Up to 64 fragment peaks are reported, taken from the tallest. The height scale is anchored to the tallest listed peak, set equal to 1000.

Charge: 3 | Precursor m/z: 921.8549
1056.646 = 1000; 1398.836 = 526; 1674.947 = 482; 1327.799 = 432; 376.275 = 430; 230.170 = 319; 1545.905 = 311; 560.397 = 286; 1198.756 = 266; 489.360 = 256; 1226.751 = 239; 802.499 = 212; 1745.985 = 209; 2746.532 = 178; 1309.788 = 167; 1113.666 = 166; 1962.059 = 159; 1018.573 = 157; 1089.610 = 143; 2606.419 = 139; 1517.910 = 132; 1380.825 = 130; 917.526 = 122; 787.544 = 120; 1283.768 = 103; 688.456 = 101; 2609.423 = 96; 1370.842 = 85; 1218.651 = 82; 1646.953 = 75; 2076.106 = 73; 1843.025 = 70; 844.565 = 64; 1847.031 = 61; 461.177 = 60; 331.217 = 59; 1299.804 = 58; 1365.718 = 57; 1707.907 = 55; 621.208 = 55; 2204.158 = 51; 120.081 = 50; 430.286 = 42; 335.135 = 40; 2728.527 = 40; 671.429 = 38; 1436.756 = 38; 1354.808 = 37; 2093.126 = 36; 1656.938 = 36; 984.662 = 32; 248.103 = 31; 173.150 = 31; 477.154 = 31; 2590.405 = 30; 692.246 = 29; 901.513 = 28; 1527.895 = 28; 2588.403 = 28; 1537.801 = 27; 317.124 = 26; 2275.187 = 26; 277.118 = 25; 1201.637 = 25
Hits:
- (+229.16)-TVK(+229.16)GPDGLTAFEATDNQAIK(+229.16) | 99%
Formula: C114[13C]12H206N27[15N]3O38; Calculated monoisotopic mass: 2762.5423 Da; Intensity explained: 87%
Peak assignments: y1 (376.275), y2 (489.360), y3 (560.397), y4 (688.456), y5 (802.499), y6 (917.526), y7 (1018.573), y8 (1089.610), y9 (1218.651), y10 (1365.718), y11 (1436.756), y12 (1537.801), y14 (1707.907), b1 (331.217), b2 (430.286), b3 (787.544), b4 (844.565), b6 (1056.646), b7 (1113.666), b8 (1226.751), b9 (1327.799), b10 (1398.836), b11 (1545.905), b12 (1674.947), b13 (1745.985), b14 (1847.031), b15 (1962.059), b16 (2076.106), b17 (2204.158), b18 (2275.187), y4-NH3 (671.429), b9-H2O (1309.788), b10-H2O (1380.825), b11-H2O (1527.895), b12-H2O (1656.938), a8 (1198.756), a9 (1299.804), a10 (1370.842), a11 (1517.910), a12 (1646.953), internal-FE (277.118), F immonium (120.081), cleaved tag (230.170)

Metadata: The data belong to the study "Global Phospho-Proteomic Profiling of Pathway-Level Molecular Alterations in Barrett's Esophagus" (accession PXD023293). The sample analysed here came from Homo sapiens. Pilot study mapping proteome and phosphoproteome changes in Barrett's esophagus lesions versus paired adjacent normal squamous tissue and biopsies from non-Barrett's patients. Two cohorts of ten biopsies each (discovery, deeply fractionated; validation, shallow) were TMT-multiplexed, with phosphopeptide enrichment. The sample: material: esophageal biopsy; multiplexed: Barrett's esophagus, paired adjacent normal and non-Barrett's control biopsies. Proteins were proteolysed with trypsin. Data acquired on Q Exactive HF-X. Where isotope peaks gave a fragment's charge, it was converted to its singly charged m/z.